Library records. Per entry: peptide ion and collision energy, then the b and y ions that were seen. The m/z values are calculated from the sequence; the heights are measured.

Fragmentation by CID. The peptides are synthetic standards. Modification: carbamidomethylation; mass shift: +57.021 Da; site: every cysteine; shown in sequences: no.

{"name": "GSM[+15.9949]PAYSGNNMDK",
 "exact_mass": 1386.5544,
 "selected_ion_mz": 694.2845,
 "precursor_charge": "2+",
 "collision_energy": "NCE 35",
 "peaks": [[262.140,1.0,"y2"],[292.096,8.0,"b3"],[393.180,2.0,"y3"],[460.186,5.0,"b5"],[507.223,2.0,"y4"],[548.740,9.0,"y10^2"],[621.266,4.0,"y5"],[622.258,32.0,"y11^2"],[623.249,22.0,"b6"],[665.774,1.0,"y12^2"],[678.288,11.0,"y6"],[710.281,3.0,"b7"],[765.320,34.0,"y7"],[881.346,1.0,"b9"],[928.383,21.0,"y8"],[995.389,2.0,"b10"],[999.420,3.0,"y9"],[1096.473,100.0,"y10"],[1126.429,3.0,"b11"],[1241.456,3.0,"b12"]]}

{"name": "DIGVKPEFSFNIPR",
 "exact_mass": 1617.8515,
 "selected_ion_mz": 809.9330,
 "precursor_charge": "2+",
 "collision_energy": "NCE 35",
 "peaks": [[272.172,2.0,"y2"],[286.140,8.0,"b3"],[385.208,6.0,"b4"],[553.785,2.0,"y9^2"],[617.833,18.0,"y10^2"],[646.367,2.0,"y5"],[667.367,1.0,"y11^2"],[695.878,8.0,"y12^2"],[733.399,3.0,"y6"],[739.398,1.0,"b7"],[752.420,32.0,"y13^2"],[880.468,6.0,"y7"],[1009.510,3.0,"y8"],[1106.563,100.0,"y9"],[1234.610,16.0,"b11"],[1347.694,3.0,"b12"]]}

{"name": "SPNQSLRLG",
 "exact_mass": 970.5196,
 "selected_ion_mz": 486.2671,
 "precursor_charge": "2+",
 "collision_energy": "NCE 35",
 "peaks": [[185.092,20.6,"b2"],[189.123,12.7,"y2"],[299.135,4.8,"b3"],[337.203,11.1,"y6^2"],[345.224,42.8,"y3"],[392.209,57.1,"b7^2"],[394.225,42.8,"y7^2"],[427.194,36.5,"b4"],[442.751,81.0,"y8^2"],[448.751,66.7,"b8^2"],[458.309,54.0,"y4"],[514.226,7.9,"b5"],[545.341,100.0,"y5"],[627.310,9.5,"b6"],[673.399,41.3,"y6"],[783.411,27.0,"b7"],[787.442,36.5,"y7"]]}

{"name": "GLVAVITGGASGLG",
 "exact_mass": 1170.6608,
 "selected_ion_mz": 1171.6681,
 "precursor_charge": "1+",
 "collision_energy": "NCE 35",
 "peaks": [[440.287,1.0,"b5"],[553.371,3.0,"b6"],[619.305,7.0,"y8"],[654.419,6.0,"b7"],[711.440,3.0,"b8"],[732.389,5.0,"y9"],[768.461,8.0,"b9"],[831.457,2.0,"y10"],[839.499,26.0,"b10"],[902.494,2.0,"y11"],[926.531,24.0,"b11"],[983.552,23.0,"b12"],[1096.636,100.0,"b13"],[1114.647,1.0,"y13"]]}

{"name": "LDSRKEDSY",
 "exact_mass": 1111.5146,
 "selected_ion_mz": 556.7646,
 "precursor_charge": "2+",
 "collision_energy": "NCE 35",
 "peaks": [[182.081,3.0,"y1"],[229.118,2.0,"b2"],[269.113,8.0,"y2"],[422.712,11.0,"b7^2"],[442.709,100.0,"y7^2"],[466.228,14.0,"b8^2"],[472.251,1.0,"b4"],[500.223,5.0,"y8^2"],[513.183,2.0,"y4"],[600.346,2.0,"b5"],[641.278,3.0,"y5"],[729.389,3.0,"b6"],[844.416,7.0,"b7"],[884.411,3.0,"y7"],[931.448,1.0,"b8"],[999.438,1.0,"y8"]]}

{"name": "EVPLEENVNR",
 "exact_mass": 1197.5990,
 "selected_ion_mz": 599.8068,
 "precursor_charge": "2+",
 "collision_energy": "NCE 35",
 "peaks": [[229.118,1.0,"b2"],[289.162,2.0,"y2"],[485.751,100.0,"y8^2"],[502.273,2.0,"y4"],[568.298,1.0,"b5"],[631.316,4.0,"y5"],[760.358,3.0,"y6"],[970.495,7.0,"y8"]]}

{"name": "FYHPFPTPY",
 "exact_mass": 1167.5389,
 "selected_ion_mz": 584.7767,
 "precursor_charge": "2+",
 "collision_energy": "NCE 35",
 "peaks": [[279.134,100.0,"y2"],[311.139,1.0,"b2"],[380.182,4.0,"y3"],[445.713,1.0,"b7^2"],[448.198,12.0,"b3"],[477.234,12.0,"y4"],[494.240,12.0,"b8^2"],[692.319,19.0,"b5"],[721.356,8.0,"y6"],[789.372,4.0,"b6"],[858.414,2.0,"y7"],[890.420,93.0,"b7"]]}

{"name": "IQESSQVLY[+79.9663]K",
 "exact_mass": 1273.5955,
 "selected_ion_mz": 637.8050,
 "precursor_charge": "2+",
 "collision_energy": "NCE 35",
 "peaks": [[242.150,26.0,"b2"],[371.193,15.0,"b3"],[390.142,27.0,"y2"],[409.196,1.0,"y6^2"],[458.225,6.0,"b4"],[503.227,27.0,"y3"],[517.234,2.0,"y8^2"],[545.257,7.0,"b5"],[581.263,23.0,"y9^2"],[602.295,18.0,"y4"],[673.315,4.0,"b6"],[730.354,3.0,"y5"],[772.384,12.0,"b7"],[817.386,21.0,"y6"],[885.468,14.0,"b8"],[904.418,50.0,"y7"],[1033.460,100.0,"y8"],[1128.497,7.0,"b9"]]}

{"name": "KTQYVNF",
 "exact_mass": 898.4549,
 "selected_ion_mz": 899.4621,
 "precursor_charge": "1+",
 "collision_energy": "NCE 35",
 "peaks": [[280.129,3.0,"y2"],[358.208,5.0,"b3"],[521.272,13.0,"b4"],[542.261,5.0,"y4"],[620.340,100.0,"b5"],[670.320,11.0,"y5"],[734.383,38.0,"b6"],[771.367,14.0,"y6"]]}

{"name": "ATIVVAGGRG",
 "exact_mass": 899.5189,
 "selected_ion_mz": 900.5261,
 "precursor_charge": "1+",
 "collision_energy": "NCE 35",
 "peaks": [[286.176,6.0,"b3"],[346.183,7.0,"y4"],[385.245,32.0,"b4"],[417.220,9.0,"y5"],[484.313,15.0,"b5"],[516.289,11.0,"y6"],[555.350,10.0,"b6"],[612.372,6.0,"b7"],[615.357,11.0,"y7"],[669.393,3.0,"b8"],[728.441,9.0,"y8"],[825.494,100.0,"b9"],[829.489,9.0,"y9"]]}

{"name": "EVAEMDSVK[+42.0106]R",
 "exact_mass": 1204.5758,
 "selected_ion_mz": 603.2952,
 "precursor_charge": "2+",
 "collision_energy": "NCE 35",
 "peaks": [[175.119,6.0,"y1"],[229.118,7.0,"b2"],[300.155,5.0,"b3"],[345.224,36.0,"y2"],[389.200,3.0,"y6^2"],[429.198,11.0,"b4"],[444.293,23.0,"y3"],[453.721,9.0,"y7^2"],[489.240,36.0,"y8^2"],[531.325,39.0,"y4"],[538.774,3.0,"y9^2"],[560.238,12.0,"b5"],[646.352,86.0,"y5"],[675.265,6.0,"b6"],[762.297,3.0,"b7"],[777.392,100.0,"y6"],[861.366,5.0,"b8"],[906.435,26.0,"y7"],[977.472,47.0,"y8"],[1031.471,10.0,"b9"]]}

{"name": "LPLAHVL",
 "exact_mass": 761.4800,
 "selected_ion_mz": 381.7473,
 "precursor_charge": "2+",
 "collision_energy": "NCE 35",
 "peaks": [[132.102,1.0,"y1"],[211.144,10.0,"b2"],[231.170,3.0,"y2"],[276.679,4.0,"y5^2"],[316.200,12.0,"b6^2"],[324.228,2.0,"b3"],[325.205,100.0,"y6^2"],[368.229,2.0,"y3"],[439.266,5.0,"y4"],[532.324,9.0,"b5"],[552.350,26.0,"y5"],[631.393,5.0,"b6"],[649.403,20.0,"y6"]]}